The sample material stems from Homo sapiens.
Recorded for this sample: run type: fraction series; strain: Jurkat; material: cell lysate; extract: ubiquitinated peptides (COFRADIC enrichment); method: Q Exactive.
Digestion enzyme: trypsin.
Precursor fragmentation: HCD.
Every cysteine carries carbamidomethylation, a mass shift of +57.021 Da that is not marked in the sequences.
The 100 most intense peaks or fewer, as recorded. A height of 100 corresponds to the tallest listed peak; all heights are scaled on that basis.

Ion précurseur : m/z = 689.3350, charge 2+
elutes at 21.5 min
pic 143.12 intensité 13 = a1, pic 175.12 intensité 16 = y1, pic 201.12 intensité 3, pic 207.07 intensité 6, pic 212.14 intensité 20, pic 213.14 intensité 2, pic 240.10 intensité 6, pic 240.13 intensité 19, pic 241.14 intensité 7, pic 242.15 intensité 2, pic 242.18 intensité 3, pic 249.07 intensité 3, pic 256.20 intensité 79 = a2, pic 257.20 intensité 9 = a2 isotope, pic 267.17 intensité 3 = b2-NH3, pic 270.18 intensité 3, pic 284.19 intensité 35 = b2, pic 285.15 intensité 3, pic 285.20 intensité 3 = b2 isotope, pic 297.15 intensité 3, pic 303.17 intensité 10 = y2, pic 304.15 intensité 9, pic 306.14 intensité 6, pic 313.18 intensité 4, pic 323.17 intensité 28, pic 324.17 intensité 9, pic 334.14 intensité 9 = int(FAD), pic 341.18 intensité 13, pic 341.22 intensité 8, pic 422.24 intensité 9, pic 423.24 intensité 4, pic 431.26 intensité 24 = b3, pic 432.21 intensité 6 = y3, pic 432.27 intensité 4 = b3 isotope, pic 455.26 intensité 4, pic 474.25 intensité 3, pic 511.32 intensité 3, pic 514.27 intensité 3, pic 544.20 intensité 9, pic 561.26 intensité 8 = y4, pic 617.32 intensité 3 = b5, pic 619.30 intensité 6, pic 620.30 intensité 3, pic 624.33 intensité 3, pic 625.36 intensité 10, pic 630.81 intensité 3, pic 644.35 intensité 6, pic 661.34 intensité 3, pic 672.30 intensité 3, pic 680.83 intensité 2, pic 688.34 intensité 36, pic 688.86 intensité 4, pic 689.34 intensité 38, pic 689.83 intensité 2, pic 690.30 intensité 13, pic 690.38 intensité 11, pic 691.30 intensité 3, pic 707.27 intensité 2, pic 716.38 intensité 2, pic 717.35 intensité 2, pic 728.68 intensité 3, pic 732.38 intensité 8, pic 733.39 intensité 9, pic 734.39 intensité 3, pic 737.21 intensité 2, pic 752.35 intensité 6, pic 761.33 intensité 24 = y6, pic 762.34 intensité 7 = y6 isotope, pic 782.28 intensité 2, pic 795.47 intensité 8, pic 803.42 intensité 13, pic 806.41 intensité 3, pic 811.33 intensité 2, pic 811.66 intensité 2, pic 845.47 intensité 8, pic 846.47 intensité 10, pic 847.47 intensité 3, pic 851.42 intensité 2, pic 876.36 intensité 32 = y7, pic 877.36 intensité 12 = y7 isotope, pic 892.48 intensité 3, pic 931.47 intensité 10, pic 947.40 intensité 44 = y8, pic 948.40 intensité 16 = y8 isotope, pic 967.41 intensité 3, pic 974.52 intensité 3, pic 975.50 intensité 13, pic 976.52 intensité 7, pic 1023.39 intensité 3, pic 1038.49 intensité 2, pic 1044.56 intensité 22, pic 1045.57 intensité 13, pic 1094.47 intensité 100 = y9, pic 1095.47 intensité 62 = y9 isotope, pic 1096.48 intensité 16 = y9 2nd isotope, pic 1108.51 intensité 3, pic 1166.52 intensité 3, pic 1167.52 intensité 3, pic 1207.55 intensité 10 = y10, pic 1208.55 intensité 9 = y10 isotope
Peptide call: [+42.0106]-KLFADAEEEQR
Match confidence: low, 50%
Could also be: K[+42.0106]LFADAEEEQR (low, 50%)
Source protein: Vesicle-fusing ATPase (NSF, P46459); Protein positions: 304-314; Species: Homo sapiens; Neutral mass: 1376.655 Da